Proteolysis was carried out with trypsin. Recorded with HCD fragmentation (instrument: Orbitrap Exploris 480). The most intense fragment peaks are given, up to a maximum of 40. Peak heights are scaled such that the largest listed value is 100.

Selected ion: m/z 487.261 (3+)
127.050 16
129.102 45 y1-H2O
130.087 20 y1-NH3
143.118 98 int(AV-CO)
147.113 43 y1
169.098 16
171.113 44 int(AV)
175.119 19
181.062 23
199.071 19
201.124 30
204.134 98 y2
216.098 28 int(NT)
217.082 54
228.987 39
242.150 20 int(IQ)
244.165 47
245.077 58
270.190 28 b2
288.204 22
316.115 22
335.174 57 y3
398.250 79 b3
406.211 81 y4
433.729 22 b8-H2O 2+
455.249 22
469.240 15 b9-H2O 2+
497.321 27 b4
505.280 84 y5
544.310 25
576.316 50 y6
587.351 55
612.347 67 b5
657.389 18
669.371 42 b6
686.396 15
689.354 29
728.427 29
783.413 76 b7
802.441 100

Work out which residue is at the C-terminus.
K = lysine.

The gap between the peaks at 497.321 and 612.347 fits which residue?
The two peaks differ by 115.026; this matches aspartate (D), residue mass 115.027.

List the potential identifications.
1. RIQVDGNTAVAMGK (0.99)

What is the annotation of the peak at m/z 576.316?
Ion: y6. m/z: 576.316. Corresponds to the last 6 residues (AVAMGK), charge 1+.

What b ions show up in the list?
b2, b3, b4, b5, b6 and b7.